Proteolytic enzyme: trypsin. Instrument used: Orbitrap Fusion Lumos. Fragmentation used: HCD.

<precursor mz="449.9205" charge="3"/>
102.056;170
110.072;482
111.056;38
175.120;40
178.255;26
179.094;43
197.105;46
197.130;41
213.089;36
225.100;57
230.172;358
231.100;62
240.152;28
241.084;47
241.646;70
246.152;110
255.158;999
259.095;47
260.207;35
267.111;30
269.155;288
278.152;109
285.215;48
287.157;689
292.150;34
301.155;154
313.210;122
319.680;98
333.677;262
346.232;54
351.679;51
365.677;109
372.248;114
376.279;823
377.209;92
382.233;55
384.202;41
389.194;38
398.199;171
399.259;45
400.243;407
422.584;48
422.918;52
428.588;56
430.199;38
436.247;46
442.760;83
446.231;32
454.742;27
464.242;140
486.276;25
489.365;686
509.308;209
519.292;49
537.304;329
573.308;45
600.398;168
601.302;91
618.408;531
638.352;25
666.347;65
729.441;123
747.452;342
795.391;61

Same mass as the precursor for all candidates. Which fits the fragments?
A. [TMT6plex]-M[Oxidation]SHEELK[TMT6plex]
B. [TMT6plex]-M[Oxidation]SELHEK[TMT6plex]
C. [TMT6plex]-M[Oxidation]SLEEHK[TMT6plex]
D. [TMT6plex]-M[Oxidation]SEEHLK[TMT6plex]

Result: A, [TMT6plex]-M[Oxidation]SHEELK[TMT6plex]. The counts of b and y ions that match are 12 for A, 5 for B, 5 for C and 7 for D.

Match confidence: secure, 99%
Explained peaks:
| m/z | ion |
|---|---|
| 376.28 | y1 |
| 489.37 | y2 |
| 618.41 | y3 |
| 747.45 | y4 |
| 442.76 | y5++ |
| 486.28 | y6++ |
| 377.21 | b1 |
| 464.24 | b2 |
| 601.30 | b3 |
| 301.16 | b3++ |
| 365.68 | b4++ |
| 430.20 | b5++ |
| 600.40 | y3-H2O |
| 729.44 | y4-H2O |
| 400.24 | b2-CH4SO |
| 446.23 | b2-H2O |
| 537.30 | b3-CH4SO |
| 292.15 | b3-H2O++ |
| 666.35 | b4-CH4SO |
| 795.39 | b5-CH4SO |
| 436.25 | a2 |
| 573.31 | a3 |
| 428.59 | precursor-CH4SO+++ |
| 197.11 | int SH-CO |
| 225.10 | int SH |
| 231.10 | int EE-CO |
| 241.08 | int EE-H2O |
| 259.10 | int EE |
| 267.11 | int HE |
| 102.06 | imm. E |
| 110.07 | imm. H |
| 230.17 | tag ion |